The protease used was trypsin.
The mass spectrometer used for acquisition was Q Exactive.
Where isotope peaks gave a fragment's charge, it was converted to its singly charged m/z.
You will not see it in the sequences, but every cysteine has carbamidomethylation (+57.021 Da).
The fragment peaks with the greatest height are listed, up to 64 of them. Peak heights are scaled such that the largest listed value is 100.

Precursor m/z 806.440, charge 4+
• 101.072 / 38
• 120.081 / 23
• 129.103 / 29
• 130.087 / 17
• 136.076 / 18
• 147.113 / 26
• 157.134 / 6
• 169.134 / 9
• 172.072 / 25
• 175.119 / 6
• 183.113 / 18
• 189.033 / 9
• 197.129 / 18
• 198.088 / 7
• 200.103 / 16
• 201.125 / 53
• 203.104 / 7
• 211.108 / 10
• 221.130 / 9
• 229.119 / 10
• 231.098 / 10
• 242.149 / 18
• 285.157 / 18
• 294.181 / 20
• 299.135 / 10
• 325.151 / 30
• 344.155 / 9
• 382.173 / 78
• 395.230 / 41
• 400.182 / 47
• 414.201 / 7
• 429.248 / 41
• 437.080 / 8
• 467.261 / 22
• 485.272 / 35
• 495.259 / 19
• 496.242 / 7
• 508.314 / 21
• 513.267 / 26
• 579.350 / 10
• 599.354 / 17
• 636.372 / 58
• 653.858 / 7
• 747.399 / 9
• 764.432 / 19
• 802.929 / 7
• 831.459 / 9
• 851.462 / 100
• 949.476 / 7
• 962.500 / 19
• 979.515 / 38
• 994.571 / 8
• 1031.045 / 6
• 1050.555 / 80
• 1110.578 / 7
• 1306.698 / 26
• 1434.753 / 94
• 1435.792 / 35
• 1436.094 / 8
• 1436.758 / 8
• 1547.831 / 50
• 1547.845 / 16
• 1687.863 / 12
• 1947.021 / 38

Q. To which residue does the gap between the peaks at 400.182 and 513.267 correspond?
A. For a gap of 113.085, the match is leucine or isoleucine (L/I), with residue mass 113.084.

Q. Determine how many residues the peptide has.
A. 29 residues long.

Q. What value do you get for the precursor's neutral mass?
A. 3221.731 Da, which is the difference m/z − 1.00728 multiplied by 4.

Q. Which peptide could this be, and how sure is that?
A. EVNGIPVEDKRPEEIIQILAQSQGAITFK
ID confidence: very strong, 99%

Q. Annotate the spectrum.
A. 147.113 y1, 294.181 y2, 395.230 y3, 508.314 y4, 579.350 y5, 636.372 y6, 764.432 y7, 851.462 y8, 979.515 y9, 1050.555 y10, 229.119 b2, 400.182 b4, 513.267 b5, 1947.021 b17, 129.103 y1-H2O, 130.087 y1-NH3, 747.399 y7-NH3, 962.500 y9-NH3, 211.108 b2-H2O, 325.151 b3-H2O, 382.173 b4-H2O, 495.259 b5-H2O, 496.242 b5-NH3, 1687.863 b15-H2O, 201.125 a2, 485.272 a5, 169.134 int. PV-CO, 172.072 int. NG, 197.129 int. PV, 200.103 int. AQ, 242.149 int. IQ, 285.157 int. NGI, 344.155 int. QSQ, 101.072 immonium Q, 120.081 immonium F

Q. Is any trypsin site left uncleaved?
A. Uncut after K10; total 1.

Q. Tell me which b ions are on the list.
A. b2, b4, b5 and b17.

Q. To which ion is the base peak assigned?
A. At m/z 851.462 the ion is y8, which denotes the last 8 residues (SQGAITFK), charge 1+.

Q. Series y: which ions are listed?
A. y1, y2, y3, y4, y5, y6, y7, y8, y9 and y10.